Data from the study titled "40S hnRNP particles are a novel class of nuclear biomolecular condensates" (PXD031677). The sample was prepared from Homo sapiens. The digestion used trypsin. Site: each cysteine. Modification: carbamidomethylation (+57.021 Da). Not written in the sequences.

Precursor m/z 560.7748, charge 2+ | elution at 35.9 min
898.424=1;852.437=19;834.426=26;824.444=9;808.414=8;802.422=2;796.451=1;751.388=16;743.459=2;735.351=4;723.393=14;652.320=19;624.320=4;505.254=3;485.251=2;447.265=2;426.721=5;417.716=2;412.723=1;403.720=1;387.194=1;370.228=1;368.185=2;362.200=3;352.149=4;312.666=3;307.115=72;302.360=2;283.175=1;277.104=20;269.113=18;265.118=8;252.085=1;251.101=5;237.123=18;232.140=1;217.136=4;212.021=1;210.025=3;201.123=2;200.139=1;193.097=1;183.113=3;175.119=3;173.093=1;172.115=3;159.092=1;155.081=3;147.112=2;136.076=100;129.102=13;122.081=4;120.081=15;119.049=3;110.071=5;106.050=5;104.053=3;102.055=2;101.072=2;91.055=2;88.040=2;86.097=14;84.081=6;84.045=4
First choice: SRGFGFVTYS 99%
Chemical formula: C52H73N13O15
Bonds covered: 5 of 9
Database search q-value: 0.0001
Source protein: Heterogeneous nuclear ribonucleoprotein A3 (HNRNPA3, P51991)
Protein positions: 75-84
Taxon: Homo sapiens
Precursor neutral mass: 1119.535 Da
Peptide ends: one end was not made by the enzyme
Order not fixed by the main ion series: S1-G5
Ion assignments: 136.08: immonium Y, 834.43: b8-H2O, 652.32: b6, 852.44: b8, 269.11: y2, 237.12: int(TY-CO), 751.39: b7, 120.08: immonium F, 723.39: a7, 824.44: a8, 265.12: int(TY), 251.10: y2-H2O, 106.05: y1, 426.72: b8²⁺, 352.15: y3-H2O, 183.11: int(VT-H2O), 505.25: b5, 417.72: b8-H2O²⁺, 201.12: int(VT), 88.04: y1-H2O